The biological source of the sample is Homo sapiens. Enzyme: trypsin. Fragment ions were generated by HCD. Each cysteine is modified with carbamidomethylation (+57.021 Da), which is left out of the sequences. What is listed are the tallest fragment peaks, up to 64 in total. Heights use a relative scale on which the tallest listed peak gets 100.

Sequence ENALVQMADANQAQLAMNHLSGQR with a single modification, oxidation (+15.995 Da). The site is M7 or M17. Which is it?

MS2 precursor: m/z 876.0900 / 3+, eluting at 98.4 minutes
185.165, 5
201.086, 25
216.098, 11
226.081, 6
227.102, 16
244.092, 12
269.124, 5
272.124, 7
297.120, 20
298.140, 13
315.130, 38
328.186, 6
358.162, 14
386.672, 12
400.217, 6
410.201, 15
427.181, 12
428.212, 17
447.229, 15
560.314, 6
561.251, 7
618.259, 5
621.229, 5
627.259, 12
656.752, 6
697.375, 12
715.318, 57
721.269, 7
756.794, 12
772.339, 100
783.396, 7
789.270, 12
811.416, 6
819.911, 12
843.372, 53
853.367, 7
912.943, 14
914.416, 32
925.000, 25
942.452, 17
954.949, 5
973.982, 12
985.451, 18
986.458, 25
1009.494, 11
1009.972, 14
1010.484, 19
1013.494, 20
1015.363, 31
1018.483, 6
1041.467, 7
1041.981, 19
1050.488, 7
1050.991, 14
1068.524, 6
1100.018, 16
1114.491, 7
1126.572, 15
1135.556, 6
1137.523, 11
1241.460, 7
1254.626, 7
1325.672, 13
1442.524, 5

The signal assigned to y8+ at 942.452, y9+ at 1013.494 and y10+ at 1126.572 is compatible with M7 and not with M17. site: M7 | peptide: ENALVQM[+15.9949]ADANQAQLAMNHLSGQR.

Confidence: 0.99
Annotation:
* 216.098 = a2+
* 226.081 = b2-H2O+
* 244.092 = b2+
* 297.120 = b3-H2O+
* 315.130 = b3+
* 400.217 = a4+
* 410.201 = b4-H2O+
* 428.212 = b4+
* 447.229 = y4+
* 560.314 = y5+
* 697.375 = y6+
* 811.416 = y7+
* 819.911 = y15++
* 912.943 = y17++
* 942.452 = y8+
* 986.458 = y18++
* 1013.494 = y9+
* 1018.483 = y19-CH4SO++
* 1041.467 = b10-H2O+
* 1041.981 = y19-NH3++
* 1050.488 = y19++
* 1050.991 = y19++ iso1
* 1100.018 = y20++
* 1126.572 = y10+
* 1254.626 = y11+
* 1325.672 = y12+